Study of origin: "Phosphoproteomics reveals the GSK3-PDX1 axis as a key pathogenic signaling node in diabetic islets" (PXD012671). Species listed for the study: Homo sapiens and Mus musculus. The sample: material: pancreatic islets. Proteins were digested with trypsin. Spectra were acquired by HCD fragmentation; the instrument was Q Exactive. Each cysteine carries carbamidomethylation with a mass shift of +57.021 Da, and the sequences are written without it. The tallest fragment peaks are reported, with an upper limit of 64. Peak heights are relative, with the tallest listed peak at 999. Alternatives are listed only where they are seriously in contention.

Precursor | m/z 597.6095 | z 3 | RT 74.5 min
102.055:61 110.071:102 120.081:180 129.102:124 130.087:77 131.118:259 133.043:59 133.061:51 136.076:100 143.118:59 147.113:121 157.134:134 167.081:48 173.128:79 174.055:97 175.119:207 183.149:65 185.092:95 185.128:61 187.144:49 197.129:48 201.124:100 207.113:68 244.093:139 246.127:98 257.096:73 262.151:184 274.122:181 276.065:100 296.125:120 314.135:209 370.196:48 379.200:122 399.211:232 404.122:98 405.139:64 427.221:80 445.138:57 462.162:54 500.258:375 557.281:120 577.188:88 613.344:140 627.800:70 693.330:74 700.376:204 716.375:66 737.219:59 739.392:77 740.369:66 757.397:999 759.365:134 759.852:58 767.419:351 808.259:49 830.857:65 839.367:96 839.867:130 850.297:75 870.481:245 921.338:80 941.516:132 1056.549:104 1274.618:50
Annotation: 175.12 = y1 +R; 262.15 = y2 +S; 399.21 = y3 +H; 500.26 = y4 +T; 613.34 = y5 +L; 700.38 = y6 +S; 757.40 = y7 +G; 379.20 = y7^2; 870.48 = y8 +L; 941.52 = y9 +A; 1056.55 = y10 +D; 1274.62 = y11 +W(diox); 759.37 = y13^2 +DQ; 839.37 = y14^2 +C; 274.12 = b2 +IC; 850.30 = b6; 921.34 = b7 +A; 739.39 = y7-18; 740.37 = y7-17; 370.20 = y7-18^2; 693.33 = y12-17^2; 830.86 = y14-17^2; 246.13 = a2; 157.13 = internal-AL-28; 173.13 = internal-SL-28; 185.13 = internal-AL; 201.12 = internal-SL; 244.09 = internal-DQ; 276.07 = internal-CD; 404.12 = internal-CDQ; 405.14 = internal-W(diox)DA; 462.16 = internal-DQW(diox); 577.19 = internal-DQW(diox)D; 110.07 = immonium H; 133.04 = immonium C(cam); 839.87 = y14^2+i
Interpretation: ICDQW(diox)DALGSLTHSR
Probability: 90%
Runners-up: none
Modified residues: dioxidation on W5
Molecular formula: C74H115N23O27S
Backbone bonds with an ion: 13 of 14
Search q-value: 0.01
From protein: Alpha-actinin-4 (ACTN4, O43707)
Precursor neutral mass: 1789.807 Da